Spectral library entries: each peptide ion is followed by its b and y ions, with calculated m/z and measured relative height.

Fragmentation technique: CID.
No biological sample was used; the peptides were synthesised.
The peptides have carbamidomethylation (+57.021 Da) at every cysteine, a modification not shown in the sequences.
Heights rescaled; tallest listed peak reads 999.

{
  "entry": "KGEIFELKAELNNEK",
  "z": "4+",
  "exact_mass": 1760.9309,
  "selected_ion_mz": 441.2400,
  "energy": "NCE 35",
  "mz": [147.11, 158.09, 186.12, 195.60, 214.63, 252.62, 276.16, 288.16, 309.17, 315.17, 315.84, 315.85, 352.68, 390.20, 396.55, 409.21, 409.23, 420.24, 428.25, 458.25, 473.25, 473.27, 483.26, 496.27, 504.24, 508.79, 526.28, 529.80, 539.28, 545.29, 573.31, 575.32, 594.32, 617.33, 629.86, 667.85, 686.88, 704.36, 724.39, 743.90, 746.37, 788.91, 808.42, 817.41, 817.43, 817.45, 945.50, 945.54],
  "ab": [12, 2, 13, 7, 6, 25, 17, 232, 31, 23, 4, 4, 145, 242, 73, 42, 42, 45, 810, 51, 72, 72, 13, 27, 191, 12, 13, 460, 33, 20, 347, 208, 999, 28, 114, 81, 19, 43, 7, 3, 3, 1, 1, 22, 22, 22, 1, 1],
  "label": ["y1", "b3^2", "b2", "y3^2", "b4^2", "y4^2", "y2", "b5^2", "y5^2", "b3", "y8^3", "b8^3", "b6^2", "y3", "y10^3", "y7^2", "b7^2", "b11^3", "b4", "b12^3", "y8^2", "b8^2", "y12^3", "b13^3", "y4", "b9^2", "y13^3", "y9^2", "b14^3", "y14^3", "b10^2", "b5", "y10^2", "y5", "b11^2", "y11^2", "b12^2", "b6", "y12^2", "b13^2", "y6", "y13^2", "b14^2", "y7", "y14^2", "b7", "y8", "b8"]
}

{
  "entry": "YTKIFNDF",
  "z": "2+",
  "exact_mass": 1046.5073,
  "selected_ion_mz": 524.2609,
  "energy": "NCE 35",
  "mz": [166.09, 265.12, 281.11, 327.19, 384.21, 392.21, 393.21, 395.16, 441.72, 506.30, 542.22, 653.37, 655.31, 767.41, 783.40, 882.44, 884.45],
  "ab": [164, 251, 194, 7, 27, 17, 118, 181, 380, 999, 113, 283, 171, 209, 710, 368, 142],
  "label": ["y1", "b2", "y2", "b5^2", "b6^2", "y6^2", "b3", "y3", "b7^2", "b4", "y4", "b5", "y5", "b6", "y6", "b7", "y7"]
}

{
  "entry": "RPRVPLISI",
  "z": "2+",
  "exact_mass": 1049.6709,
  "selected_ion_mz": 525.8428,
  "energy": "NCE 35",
  "mz": [219.13, 254.16, 255.17, 303.70, 332.22, 360.24, 399.27, 410.26, 416.78, 445.30, 447.79, 460.30, 509.33, 542.35, 606.38, 641.42, 719.47, 797.52, 832.55, 894.58, 919.58],
  "ab": [229, 138, 28, 7, 21, 268, 3, 50, 442, 84, 88, 999, 207, 88, 5, 39, 33, 165, 124, 269, 51],
  "label": ["y2", "b2", "b4^2", "b5^2", "y3", "b6^2", "y7^2", "b3", "b7^2", "y4", "y8^2", "b8^2", "b4", "y5", "b5", "y6", "b6", "y7", "b7", "y8", "b8"]
}

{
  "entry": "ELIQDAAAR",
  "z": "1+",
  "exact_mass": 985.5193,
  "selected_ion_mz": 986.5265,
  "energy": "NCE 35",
  "mz": [317.19, 356.22, 388.23, 484.28, 503.26, 599.30, 631.32, 670.34, 741.38, 744.40, 812.41, 857.48],
  "ab": [22, 10, 999, 17, 86, 16, 27, 30, 38, 55, 26, 480],
  "label": ["y3", "b3", "y4", "b4", "y5", "b5", "y6", "b6", "b7", "y7", "b8", "y8"]
}

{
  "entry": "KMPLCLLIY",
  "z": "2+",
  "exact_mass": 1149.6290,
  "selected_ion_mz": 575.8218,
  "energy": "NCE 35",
  "mz": [182.08, 260.14, 295.17, 357.20, 372.20, 408.25, 428.74, 470.28, 485.28, 521.33, 630.31, 681.36, 743.39, 794.45, 856.48, 891.50, 969.56],
  "ab": [268, 89, 366, 35, 16, 53, 276, 131, 999, 109, 122, 84, 114, 596, 694, 279, 840],
  "label": ["y1", "b2", "y2", "b3", "b6^2", "y3", "b7^2", "b4", "b8^2", "y4", "b5", "y5", "b6", "y6", "b7", "y7", "b8"]
}

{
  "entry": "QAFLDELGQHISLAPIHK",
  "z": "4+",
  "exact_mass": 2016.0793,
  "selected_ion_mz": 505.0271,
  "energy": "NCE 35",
  "mz": [147.11, 165.44, 189.12, 199.13, 200.10, 247.66, 283.18, 284.17, 293.52, 339.72, 347.17, 381.89, 383.23, 397.26, 400.90, 438.59, 460.26, 481.61, 494.31, 508.31, 519.95, 557.65, 565.35, 570.28, 572.34, 575.28, 606.67, 624.33, 626.82, 630.35, 657.39, 670.34, 678.43, 704.33, 721.91, 726.88, 762.40, 765.46, 779.42, 810.92, 817.41, 835.96, 874.43, 878.55, 909.50, 1015.60, 1139.55, 1143.66, 1252.63, 1339.66],
  "ab": [4, 1, 9, 16, 40, 254, 64, 34, 3, 40, 28, 16, 35, 48, 305, 999, 71, 413, 711, 71, 981, 545, 117, 23, 111, 76, 650, 65, 46, 30, 520, 92, 54, 288, 220, 59, 72, 74, 176, 5, 11, 24, 2, 32, 4, 4, 1, 1, 1, 1],
  "label": ["y1", "y4^3", "y5^3", "y3^2", "b2", "y4^2", "y5^2", "y2", "y8^3", "y6^2", "b3", "y10^3", "y7^2", "y3", "y11^3", "y12^3", "b4", "y13^3", "y4", "y9^2", "y14^3", "y15^3", "y5", "b10^2", "y10^2", "b5", "y16^3", "b17^3", "b11^2", "y17^3", "y12^2", "b12^2", "y6", "b6", "y13^2", "b13^2", "b14^2", "y7", "y14^2", "b15^2", "b7", "y15^2", "b8", "y8", "y16^2", "y9", "b10", "y10", "b11", "b12"]
}

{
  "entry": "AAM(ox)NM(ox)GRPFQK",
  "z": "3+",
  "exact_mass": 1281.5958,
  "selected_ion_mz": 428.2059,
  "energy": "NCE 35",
  "mz": [138.09, 143.08, 147.11, 260.15, 275.17, 290.12, 338.20, 366.71, 382.66, 404.16, 422.24, 440.23, 497.25, 504.72, 519.29, 551.20, 568.75, 570.77, 606.29, 608.22, 675.39, 732.42, 764.32, 879.45, 1008.44],
  "ab": [2, 68, 5, 3, 2, 19, 6, 68, 30, 3, 26, 24, 422, 11, 45, 12, 32, 999, 202, 1, 1, 3, 5, 1, 1],
  "label": ["y2^2", "b2", "y1", "y4^2", "y2", "b3", "y5^2", "y6^2", "b7^2", "b4", "y3", "y7^2", "y8^2", "b9^2", "y4", "b5", "b10^2", "y9^2", "y10^2", "b6", "y5", "y6", "b7", "y7", "b9"]
}

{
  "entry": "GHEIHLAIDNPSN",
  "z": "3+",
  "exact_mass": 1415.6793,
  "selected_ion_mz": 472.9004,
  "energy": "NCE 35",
  "mz": [133.06, 195.09, 219.11, 220.09, 287.64, 317.15, 324.13, 344.18, 379.70, 431.19, 437.21, 490.74, 493.76, 550.78, 574.27, 599.30, 611.81, 642.82, 659.30, 680.34, 730.34, 758.39, 871.48, 986.51, 1100.55],
  "ab": [3, 8, 1, 7, 7, 39, 2, 18, 23, 4, 10, 10, 22, 298, 4, 50, 3, 999, 12, 6, 1, 4, 2, 7, 2],
  "label": ["y1", "b2", "b4^2", "y2", "b5^2", "y3", "b3", "b6^2", "b7^2", "y4", "b4", "y9^2", "b9^2", "b10^2", "b5", "b11^2", "y11^2", "b12^2", "y6", "y12^2", "y7", "b7", "b8", "b9", "b10"]
}

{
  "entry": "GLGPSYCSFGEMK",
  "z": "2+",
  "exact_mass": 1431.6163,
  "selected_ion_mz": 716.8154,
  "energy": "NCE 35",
  "mz": [228.13, 278.15, 325.19, 407.20, 412.22, 429.68, 464.22, 511.21, 554.73, 575.28, 603.25, 611.29, 631.76, 688.30, 698.32, 735.31, 822.35, 858.35, 969.41, 1021.41, 1026.43, 1108.44, 1155.48, 1205.50, 1262.52, 1286.52],
  "ab": [4, 40, 2, 8, 10, 3, 47, 4, 10, 29, 434, 29, 999, 19, 81, 8, 7, 194, 16, 89, 6, 44, 49, 38, 54, 20],
  "label": ["b3", "y2", "b4", "y3", "b5", "y7^2", "y4", "y8^2", "y9^2", "b6", "y10^2", "y5", "y11^2", "y12^2", "y6", "b7", "b8", "y7", "b9", "y8", "b10", "y9", "b11", "y10", "y11", "b12"]
}

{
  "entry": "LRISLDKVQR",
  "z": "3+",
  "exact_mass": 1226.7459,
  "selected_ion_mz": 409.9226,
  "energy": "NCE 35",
  "mz": [175.12, 192.14, 201.63, 235.66, 265.67, 270.19, 292.20, 303.18, 323.19, 349.71, 379.73, 383.28, 402.25, 423.25, 463.30, 470.31, 479.79, 527.32, 530.34, 557.84, 583.39, 645.37, 698.42, 758.45, 826.51, 845.48, 925.58],
  "ab": [134, 4, 103, 22, 471, 83, 11, 567, 114, 32, 26, 59, 999, 23, 250, 197, 113, 39, 172, 28, 296, 108, 670, 9, 98, 1, 4],
  "label": ["y1", "b3^2", "y3^2", "b4^2", "y4^2", "b2", "b5^2", "y2", "y5^2", "b6^2", "y6^2", "b3", "y3", "y7^2", "b8^2", "b4", "y8^2", "b9^2", "y4", "y9^2", "b5", "y5", "b6", "y6", "b7", "y7", "b8"]
}

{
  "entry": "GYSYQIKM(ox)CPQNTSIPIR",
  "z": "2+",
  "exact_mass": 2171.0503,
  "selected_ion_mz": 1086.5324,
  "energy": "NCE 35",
  "mz": [308.12, 385.26, 498.34, 513.29, 574.25, 585.37, 593.31, 599.25, 666.82, 686.42, 712.33, 730.87, 743.83, 787.41, 794.35, 800.46, 837.87, 840.43, 851.44, 894.41, 928.52, 932.97, 976.49, 987.46, 999.48, 1025.57, 1147.49, 1185.60, 1244.54, 1332.64, 1372.60, 1460.73, 1486.65, 1573.82, 1587.69, 1674.73, 1701.88, 1787.81, 1951.97, 1997.95],
  "ab": [6, 655, 115, 23, 22, 213, 22, 53, 107, 181, 268, 130, 33, 97, 18, 164, 29, 114, 71, 15, 84, 203, 280, 278, 52, 999, 269, 943, 19, 823, 32, 672, 91, 229, 42, 38, 29, 393, 9, 47],
  "label": ["b3", "y3", "y4", "y9^2", "b9^2", "y5", "y10^2", "b5", "y11^2", "y6", "b6", "y12^2", "b12^2", "y13^2", "b13^2", "y7", "b14^2", "b7", "y14^2", "b15^2", "y8", "y15^2", "y16^2", "b8", "b17^2", "y9", "b9", "y10", "b10", "y11", "b11", "y12", "b12", "y13", "b13", "b14", "y14", "b15", "y16", "b17"]
}

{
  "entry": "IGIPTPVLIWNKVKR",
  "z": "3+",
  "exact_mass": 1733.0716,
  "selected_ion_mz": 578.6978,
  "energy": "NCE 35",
  "mz": [171.11, 175.12, 284.20, 303.21, 381.25, 402.28, 482.30, 528.84, 530.38, 626.90, 644.42, 677.42, 678.42, 780.49, 782.49, 791.50, 811.00, 830.50, 904.59, 943.58, 1056.67, 1252.79, 1431.87],
  "ab": [33, 34, 690, 16, 31, 28, 125, 77, 77, 215, 67, 165, 121, 86, 874, 13, 999, 86, 5, 42, 4, 1, 1],
  "label": ["b2", "y1", "b3", "y2", "b4", "y3", "b5", "y8^2", "y4", "y10^2", "y5", "y11^2", "b7", "b14^2", "y13^2", "b8", "y14^2", "y6", "b9", "y7", "y8", "y10", "b13"]
}